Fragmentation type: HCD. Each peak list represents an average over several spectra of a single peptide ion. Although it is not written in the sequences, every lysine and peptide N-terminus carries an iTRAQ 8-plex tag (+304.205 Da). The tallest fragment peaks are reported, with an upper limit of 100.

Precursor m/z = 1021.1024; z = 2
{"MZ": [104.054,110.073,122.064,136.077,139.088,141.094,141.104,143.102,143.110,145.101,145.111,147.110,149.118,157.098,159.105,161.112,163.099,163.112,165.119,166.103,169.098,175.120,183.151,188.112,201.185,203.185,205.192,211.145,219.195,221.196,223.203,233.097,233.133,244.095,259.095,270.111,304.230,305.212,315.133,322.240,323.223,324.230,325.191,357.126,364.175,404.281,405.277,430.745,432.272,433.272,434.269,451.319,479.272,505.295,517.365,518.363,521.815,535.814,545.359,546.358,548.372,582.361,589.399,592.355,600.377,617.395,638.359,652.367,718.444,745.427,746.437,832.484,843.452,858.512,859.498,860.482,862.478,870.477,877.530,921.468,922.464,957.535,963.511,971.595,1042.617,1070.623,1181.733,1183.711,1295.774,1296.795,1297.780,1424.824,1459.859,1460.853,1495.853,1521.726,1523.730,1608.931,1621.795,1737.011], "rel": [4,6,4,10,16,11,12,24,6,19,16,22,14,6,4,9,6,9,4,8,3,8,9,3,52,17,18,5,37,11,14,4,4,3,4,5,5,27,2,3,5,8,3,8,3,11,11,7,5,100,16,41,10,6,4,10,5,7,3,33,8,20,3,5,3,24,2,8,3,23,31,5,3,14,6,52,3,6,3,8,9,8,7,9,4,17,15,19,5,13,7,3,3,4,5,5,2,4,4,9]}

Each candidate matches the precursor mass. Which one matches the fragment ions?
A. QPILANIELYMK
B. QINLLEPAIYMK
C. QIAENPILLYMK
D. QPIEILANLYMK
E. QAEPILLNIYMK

Choice C (QIAENPILLYMK). For the b and y ions, the match counts are 9 for A, 11 for B, 20 for C, 9 for D and 9 for E.

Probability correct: 99%
Annotated peaks: 104.054 = M immonium, 136.077 = Y immonium, 183.151 = int PI-CO, 211.145 = int PI, 244.095 = int EN, 305.212 = whole tag, 315.133 = int AEN, 324.230 = int PIL, 325.191 = int NPI, 405.277 = a1, 433.272 = b1, 434.269 = b1 13C, 451.319 = y1, 518.363 = a2, 546.358 = b2, 582.361 = y2, 589.399 = a3, 600.377 = int PILLY, 617.395 = b3, 718.444 = a4, 745.427 = y3, 746.437 = b4, 832.484 = a5, 843.452 = b5-NH3, 858.512 = y4, 860.482 = b5, 957.535 = b6, 971.595 = y5, 1042.617 = a7, 1070.623 = b7, 1181.733 = y7, 1183.711 = b8, 1295.774 = y8, 1296.795 = b9, 1297.780 = b9 13C, 1424.824 = y9, 1459.859 = b10, 1460.853 = b10 13C, 1495.853 = y10, 1608.931 = y11